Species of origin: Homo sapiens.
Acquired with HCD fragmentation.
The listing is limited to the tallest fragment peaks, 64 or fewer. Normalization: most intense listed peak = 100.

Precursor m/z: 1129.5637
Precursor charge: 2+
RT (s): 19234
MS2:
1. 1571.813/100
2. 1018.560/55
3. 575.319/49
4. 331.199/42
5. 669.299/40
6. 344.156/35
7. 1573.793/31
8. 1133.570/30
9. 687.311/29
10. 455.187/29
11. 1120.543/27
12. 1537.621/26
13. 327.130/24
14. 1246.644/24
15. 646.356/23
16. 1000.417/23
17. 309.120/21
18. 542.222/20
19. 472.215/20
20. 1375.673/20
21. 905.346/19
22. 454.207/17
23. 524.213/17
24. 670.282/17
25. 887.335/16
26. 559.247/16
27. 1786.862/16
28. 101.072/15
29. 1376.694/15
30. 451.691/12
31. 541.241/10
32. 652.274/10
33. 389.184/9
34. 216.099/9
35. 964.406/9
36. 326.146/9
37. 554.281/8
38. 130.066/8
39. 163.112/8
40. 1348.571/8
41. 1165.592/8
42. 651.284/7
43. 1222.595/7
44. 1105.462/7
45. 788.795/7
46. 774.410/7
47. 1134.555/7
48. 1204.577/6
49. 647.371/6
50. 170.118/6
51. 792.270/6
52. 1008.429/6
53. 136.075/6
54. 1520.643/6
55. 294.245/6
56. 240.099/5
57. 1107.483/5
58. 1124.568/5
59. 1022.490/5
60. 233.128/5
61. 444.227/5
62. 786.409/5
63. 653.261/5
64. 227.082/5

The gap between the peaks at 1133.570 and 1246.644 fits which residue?
A gap of 113.074 fits leucine or isoleucine (L/I), residue mass 113.084.

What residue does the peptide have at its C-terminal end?
That is lysine (K).

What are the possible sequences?
- QSQQSQPVELDPFGAAPFPSK	confident

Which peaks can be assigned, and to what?
331.199 = y3, 575.319 = y5, 646.356 = y6, 774.410 = y8, 1133.570 = y11, 1246.644 = y12, 1375.673 = y13, 1571.813 = y15, 786.409 = y15++, 216.099 = b2, 344.156 = b3, 472.215 = b4, 559.247 = b5, 687.311 = b6, 326.146 = b3-H2O, 327.130 = b3-NH3, 454.207 = b4-H2O, 455.187 = b4-NH3, 541.241 = b5-H2O, 542.222 = b5-NH3, 669.299 = b6-H2O, 670.282 = b6-NH3, 101.072 = a1, 1120.543 = parent-H2O++, 444.227 = int PFGAA, 554.281 = int PVELD

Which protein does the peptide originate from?
Putative BMP-2-inducible kinase-like protein (BMP2KL, Q5H9B9), residues 390 to 410; the same sequence is also encoded elsewhere (other genes: 1).

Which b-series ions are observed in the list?
b2, b3, b4, b5 and b6.

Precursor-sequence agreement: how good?
Taking 1129.5580 as the calculated m/z, the error equals +5.0 ppm.